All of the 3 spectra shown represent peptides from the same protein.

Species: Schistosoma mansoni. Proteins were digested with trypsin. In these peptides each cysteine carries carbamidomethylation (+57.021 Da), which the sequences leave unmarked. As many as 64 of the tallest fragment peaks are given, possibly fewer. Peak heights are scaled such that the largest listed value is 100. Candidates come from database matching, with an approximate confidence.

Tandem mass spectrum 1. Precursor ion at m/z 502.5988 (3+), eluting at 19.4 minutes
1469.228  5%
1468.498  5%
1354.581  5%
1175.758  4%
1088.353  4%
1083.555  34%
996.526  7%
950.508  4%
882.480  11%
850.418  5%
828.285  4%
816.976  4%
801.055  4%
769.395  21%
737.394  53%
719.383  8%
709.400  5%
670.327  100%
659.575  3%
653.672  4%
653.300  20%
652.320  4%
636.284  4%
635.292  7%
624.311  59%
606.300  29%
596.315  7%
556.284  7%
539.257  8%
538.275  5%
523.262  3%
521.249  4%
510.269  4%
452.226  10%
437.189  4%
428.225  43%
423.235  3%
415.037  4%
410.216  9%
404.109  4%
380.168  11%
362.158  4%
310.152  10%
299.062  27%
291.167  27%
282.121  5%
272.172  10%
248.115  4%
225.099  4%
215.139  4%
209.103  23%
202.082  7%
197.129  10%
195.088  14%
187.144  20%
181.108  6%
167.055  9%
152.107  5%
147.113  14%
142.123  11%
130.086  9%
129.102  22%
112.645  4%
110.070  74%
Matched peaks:
y1 +K 147.113
y3 +GS 291.167
y4 +H 428.225
y5 +Q 556.284
y6 +N 670.327
y7 +V 769.395
y8 +L 882.480
y9 +N 996.526
y10 +S 1083.555
b2 +LT 215.139
b4 +AH 423.235
b5 +S 510.269
b6 +N 624.311
b7 +L 737.394
b9 +VN 950.508
y1-H2O 129.102
y1-NH3 130.086
y4-H2O 410.216
y5-H2O 538.275
y5-NH3 539.257
y6-H2O 652.320
y6-NH3 653.300
b2-H2O 197.129
b6-H2O 606.300
b7-H2O 719.383
a2 187.144
a6 596.315
a7 709.400
int. AH-CO 181.108
int. HG 195.088
int. SN 202.082
int. AH 209.103
int. HS 225.099
int. HGS 282.121
int. TAH 310.152
int. NQH 380.168
int. NQHG 437.189
int. HSNL 452.226
imm H 110.070
Rank 1: LTAHSNLVNQHGSK
Conf.: 0.99
Also possible: nothing close

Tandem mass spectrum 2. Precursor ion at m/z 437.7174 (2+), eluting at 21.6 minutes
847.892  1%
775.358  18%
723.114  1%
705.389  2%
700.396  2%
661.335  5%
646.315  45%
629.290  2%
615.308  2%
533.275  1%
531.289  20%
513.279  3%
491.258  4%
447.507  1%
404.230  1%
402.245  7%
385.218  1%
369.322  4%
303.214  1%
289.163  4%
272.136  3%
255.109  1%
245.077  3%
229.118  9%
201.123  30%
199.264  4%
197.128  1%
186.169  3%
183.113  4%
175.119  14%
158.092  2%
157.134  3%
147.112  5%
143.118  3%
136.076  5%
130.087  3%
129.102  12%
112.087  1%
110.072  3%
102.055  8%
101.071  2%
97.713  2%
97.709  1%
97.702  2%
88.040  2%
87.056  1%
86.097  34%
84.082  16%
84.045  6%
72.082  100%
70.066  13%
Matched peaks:
y1 +R 175.119
y2 +N 289.163
y3 +L 402.245
y4 +E 531.289
y5 +D 646.315
y6 +E 775.358
b2 +VE 229.118
y1-NH3 158.092
y2-NH3 272.136
y3-NH3 385.218
y4-H2O 513.279
y5-NH3 629.290
a2 201.123
int. ED 245.077
imm V 72.082
imm E-H2O 84.045
imm L/I 86.097
imm N 87.056
imm D 88.040
imm E 102.055
imm R-NH3 112.087
Rank 1: VEDELNR
Conf.: 0.99
Also possible: nothing close

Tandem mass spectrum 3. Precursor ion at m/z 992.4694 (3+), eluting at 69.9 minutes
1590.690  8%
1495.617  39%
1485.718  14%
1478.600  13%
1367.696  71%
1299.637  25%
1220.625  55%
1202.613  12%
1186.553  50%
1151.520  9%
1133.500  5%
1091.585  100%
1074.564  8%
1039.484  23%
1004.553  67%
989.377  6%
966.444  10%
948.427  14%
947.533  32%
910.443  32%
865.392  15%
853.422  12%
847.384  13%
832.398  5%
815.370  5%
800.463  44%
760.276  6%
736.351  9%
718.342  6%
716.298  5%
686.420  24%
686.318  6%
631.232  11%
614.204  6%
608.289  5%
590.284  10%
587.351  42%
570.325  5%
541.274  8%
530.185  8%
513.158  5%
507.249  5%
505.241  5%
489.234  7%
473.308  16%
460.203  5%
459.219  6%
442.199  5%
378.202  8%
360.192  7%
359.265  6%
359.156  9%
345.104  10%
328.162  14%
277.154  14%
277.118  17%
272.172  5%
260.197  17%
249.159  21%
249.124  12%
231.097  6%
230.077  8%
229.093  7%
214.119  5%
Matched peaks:
y2 +LK 260.197
y3 +V 359.265
y4 +N 473.308
y5 +N 587.351
y6 +V 686.420
y7 +N 800.463
y8 +F 947.533
y9 +G 1004.553
y10 +S 1091.585
y11 +E 1220.625
y12 +F 1367.696
b2 +YL 277.154
b3 +T 378.202
b4 +E 507.249
b5 +T 608.289
b6 +Q 736.351
b7 +E 865.392
b8 +T 966.444
b10 +GQ 1151.520
b13 +NDD 1495.617
y5-NH3 570.325
y10-NH3 1074.564
y11-H2O 1202.613
b3-H2O 360.192
b4-H2O 489.234
b5-H2O 590.284
b6-H2O 718.342
b7-H2O 847.384
b8-H2O 948.427
b10-H2O 1133.500
b13-NH3 1478.600
b14-H2O 1590.690
a2 249.159
int. NV 214.119
int. NN 229.093
int. ND 230.077
int. TE 231.097
int. FE-CO 249.124
int. FE 277.118
int. NVN 328.162
int. NDD 345.104
int. ETQ 359.156
int. TETQ 460.203
Rank 1: YLTETQETGQNDDIFESGFNVNNVLK
Conf.: 0.99
Also possible: nothing close
Likely interfering peptide: IAGEEWLFEGPGTYYPR, charge 2, m/z 992.98; its peaks: y2 272.172, b6 686.318, y7 853.422, y8 910.443, y9 1039.484, y10 1186.553, y11 1299.637, y12 1485.718

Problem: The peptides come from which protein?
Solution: Erythrocyte membrane protein, putative (A0A5K4F7L8).